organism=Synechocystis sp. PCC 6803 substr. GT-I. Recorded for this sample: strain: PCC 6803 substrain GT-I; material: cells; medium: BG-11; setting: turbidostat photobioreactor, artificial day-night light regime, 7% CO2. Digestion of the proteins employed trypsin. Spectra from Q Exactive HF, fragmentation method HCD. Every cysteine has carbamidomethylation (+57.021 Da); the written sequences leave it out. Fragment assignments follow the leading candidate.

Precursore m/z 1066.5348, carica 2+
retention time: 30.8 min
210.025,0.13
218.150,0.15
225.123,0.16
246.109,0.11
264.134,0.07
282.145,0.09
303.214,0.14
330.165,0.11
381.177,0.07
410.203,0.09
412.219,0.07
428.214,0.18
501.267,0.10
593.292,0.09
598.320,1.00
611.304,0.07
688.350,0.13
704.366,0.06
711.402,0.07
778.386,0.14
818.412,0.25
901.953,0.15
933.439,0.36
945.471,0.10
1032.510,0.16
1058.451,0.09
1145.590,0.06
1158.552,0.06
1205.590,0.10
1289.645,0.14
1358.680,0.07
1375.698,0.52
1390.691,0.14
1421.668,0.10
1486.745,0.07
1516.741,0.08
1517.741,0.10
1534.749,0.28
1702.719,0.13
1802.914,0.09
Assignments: 218.150 y2 +AK, 501.267 y5 +PAD, 598.320 y6 +P, 711.402 y7 +L, 1375.698 y13, 688.350 y13(2+), 1802.914 y17, 901.953 y17(2+), 945.471 y18(2+) +S, 330.165 b3 +[Acetyl]-TVS, 1421.668 b13, 1534.749 b14 +L, 1032.510 y10-17, 1358.680 y13-17, 225.123 b2-18, 611.304 b6-18, 1516.741 b14-18, 381.177 internal PPAD, 428.214 internal PTTQ, 1517.741 b14-18 M+1
ID: [Acetyl]-TVSPTTQPQTNHSLPPADAK
Confidence: good
Modified residues: acetylation on the N-terminus; Molecular formula: C91H146N26O33; Calculated mass: 2131.0546 Da; Intensity explained: 61%; Bond coverage: 7 of 19; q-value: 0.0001; Source protein: Oxygen-dependent coproporphyrinogen-III oxidase (hemF, P72848); Residues: 2-21; Order not shown by the fragments: T1-V2, P4-Q7, P8-S13, P16-D18, A19-K20